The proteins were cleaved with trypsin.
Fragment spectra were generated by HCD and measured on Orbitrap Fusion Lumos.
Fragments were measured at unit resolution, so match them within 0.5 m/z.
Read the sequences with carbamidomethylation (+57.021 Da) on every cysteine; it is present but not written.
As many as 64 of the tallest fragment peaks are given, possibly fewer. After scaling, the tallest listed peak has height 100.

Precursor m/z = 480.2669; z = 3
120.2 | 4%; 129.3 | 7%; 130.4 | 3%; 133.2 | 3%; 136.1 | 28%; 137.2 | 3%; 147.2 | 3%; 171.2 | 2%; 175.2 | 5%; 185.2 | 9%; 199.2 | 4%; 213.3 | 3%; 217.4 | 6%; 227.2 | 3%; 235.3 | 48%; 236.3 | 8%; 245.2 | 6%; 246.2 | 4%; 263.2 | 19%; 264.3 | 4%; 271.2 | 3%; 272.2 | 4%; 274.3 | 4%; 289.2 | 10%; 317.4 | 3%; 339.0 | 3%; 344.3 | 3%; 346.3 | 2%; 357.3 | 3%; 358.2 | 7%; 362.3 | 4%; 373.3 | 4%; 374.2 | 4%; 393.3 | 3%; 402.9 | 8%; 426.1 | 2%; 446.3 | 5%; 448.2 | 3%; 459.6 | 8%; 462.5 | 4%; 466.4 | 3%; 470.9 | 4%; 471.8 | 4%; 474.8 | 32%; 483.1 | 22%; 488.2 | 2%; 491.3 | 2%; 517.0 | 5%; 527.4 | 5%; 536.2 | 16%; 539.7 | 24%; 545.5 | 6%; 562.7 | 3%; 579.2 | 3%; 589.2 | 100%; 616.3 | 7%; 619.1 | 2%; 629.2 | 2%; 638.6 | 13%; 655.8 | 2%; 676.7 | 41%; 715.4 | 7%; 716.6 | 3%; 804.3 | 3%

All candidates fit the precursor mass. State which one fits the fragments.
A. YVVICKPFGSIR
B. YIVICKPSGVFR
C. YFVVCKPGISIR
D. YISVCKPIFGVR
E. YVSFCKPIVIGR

YVVICKPFGSIR, option A. Ion matches (b and y): 13 for A, 2 for B, 5 for C, 5 for D and 7 for E.

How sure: 0.99
Assigned peaks:
120.2	immonium F
136.1	immonium Y
175.2	y1
235.3	a2
245.2	b2-H2O
263.2	b2
344.3	b3-H2O
357.3	y3-H2O
362.3	b3
483.1	y8 2+
539.7	y9 2+
589.2	y10 2+
638.6	y11 2+
676.7	y6